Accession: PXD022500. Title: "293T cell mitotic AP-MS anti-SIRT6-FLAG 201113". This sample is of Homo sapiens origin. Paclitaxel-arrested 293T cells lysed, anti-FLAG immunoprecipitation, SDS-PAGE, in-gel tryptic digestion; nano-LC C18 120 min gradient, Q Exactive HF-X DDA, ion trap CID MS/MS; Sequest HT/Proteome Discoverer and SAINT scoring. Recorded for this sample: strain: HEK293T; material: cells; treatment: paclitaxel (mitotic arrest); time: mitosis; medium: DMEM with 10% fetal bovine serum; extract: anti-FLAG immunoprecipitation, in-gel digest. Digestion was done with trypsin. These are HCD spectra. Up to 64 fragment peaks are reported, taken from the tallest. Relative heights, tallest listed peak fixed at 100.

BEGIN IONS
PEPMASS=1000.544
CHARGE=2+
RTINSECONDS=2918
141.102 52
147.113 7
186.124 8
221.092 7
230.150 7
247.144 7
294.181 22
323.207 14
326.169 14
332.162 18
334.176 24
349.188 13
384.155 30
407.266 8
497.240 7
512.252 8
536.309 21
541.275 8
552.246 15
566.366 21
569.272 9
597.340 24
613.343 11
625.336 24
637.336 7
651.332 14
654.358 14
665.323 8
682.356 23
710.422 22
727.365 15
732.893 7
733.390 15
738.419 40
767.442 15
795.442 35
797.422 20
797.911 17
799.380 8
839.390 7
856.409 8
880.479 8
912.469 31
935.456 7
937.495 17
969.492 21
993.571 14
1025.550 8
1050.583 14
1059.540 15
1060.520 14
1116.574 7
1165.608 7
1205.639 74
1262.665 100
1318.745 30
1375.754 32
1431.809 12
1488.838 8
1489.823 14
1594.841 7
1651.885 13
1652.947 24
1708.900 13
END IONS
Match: (cam)-KYGYILPDITKDELFK (65%) or K(cam)YGYILPDITKDELFK (10%)
The site of the modification is ambiguous.
Precursor neutral mass: 1999.073 Da
Ions assigned for the leading candidate:
- y10, 1205.639
- b6, 795.442
- int. YGY, 384.155
- int. GYI, 334.176
- b5, 682.356
- y2, 294.181
- y4, 536.309
- b13++, 797.422
- b2-NH3, 332.162
- b4-NH3, 552.246
- a6, 767.442
- y8, 993.571
- a5, 654.358
- int. LPD, 326.169
- y5, 651.332
- y14, 1651.885
- b2, 349.188
- y12, 1431.809
- b4, 569.272
- b1, 186.124
- y7, 880.479
- b5-NH3, 665.323
- a4, 541.275
- y3, 407.266
- int. YGYI, 497.240
- y1, 147.113
- b12++, 732.893